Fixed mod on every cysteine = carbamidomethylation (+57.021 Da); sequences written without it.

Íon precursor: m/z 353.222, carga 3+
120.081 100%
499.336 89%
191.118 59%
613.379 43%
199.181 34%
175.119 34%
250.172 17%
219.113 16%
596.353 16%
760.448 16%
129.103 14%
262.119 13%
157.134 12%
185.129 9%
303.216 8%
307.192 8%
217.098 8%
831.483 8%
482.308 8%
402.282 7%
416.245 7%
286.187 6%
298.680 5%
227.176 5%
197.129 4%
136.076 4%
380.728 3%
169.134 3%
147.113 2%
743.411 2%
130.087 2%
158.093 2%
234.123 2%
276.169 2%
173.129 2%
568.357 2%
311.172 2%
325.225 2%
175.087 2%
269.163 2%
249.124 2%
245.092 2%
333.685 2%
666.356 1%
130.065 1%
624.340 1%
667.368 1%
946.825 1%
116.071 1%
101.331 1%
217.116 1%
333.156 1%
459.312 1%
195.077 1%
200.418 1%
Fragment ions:
  120.081 F immonium
  157.134 internal-LA-CO
  158.093 y1-NH3
  169.134 internal-PV-CO
  175.119 y1
  185.129 internal-LA
  191.118 internal-AF-CO
  197.129 internal-PV
  199.181 a2
  219.113 internal-AF
  227.176 b2
  234.123 internal-FN-CO
  250.172 y4^2+
  262.119 internal-FN
  286.187 y2-NH3
  298.680 y5-NH3^2+
  303.216 y2
  307.192 y5^2+
  311.172 internal-NPV
  325.225 internal-PVK
  333.156 internal-AFN
  380.728 y6^2+
  402.282 y3
  416.245 y7^2+
  482.308 y4-NH3
  499.336 y4
  596.353 y5-NH3
  613.379 y5
  760.448 y6
  831.483 y7
Best hit: LLAFNPVKR, 0.99
Theoretical neutral mass: 1056.6444 Da | Explained intensity: 90% | Bond coverage: 7 of 8 | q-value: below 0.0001 | Taxon: Neurospora crassa | Observed mass: 1056.644 Da | Order not shown by the fragments: none

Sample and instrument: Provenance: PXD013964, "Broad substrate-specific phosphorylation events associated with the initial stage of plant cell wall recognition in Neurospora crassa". Taxon: Neurospora crassa. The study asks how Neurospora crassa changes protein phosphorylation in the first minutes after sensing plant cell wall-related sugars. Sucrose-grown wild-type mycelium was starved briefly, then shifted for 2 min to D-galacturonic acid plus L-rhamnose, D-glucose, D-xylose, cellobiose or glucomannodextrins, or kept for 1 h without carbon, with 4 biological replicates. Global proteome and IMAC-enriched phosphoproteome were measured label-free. Conditions of this sample: strain: FGSC 2489; genotype: wild type; medium: Vogel's salts, pre-grown on 2% sucrose; treatment: D-galacturonic acid + L-rhamnose; dose: 1 mM each; time: 2 minute. Digest: trypsin. Acquisition instrument: Q Exactive.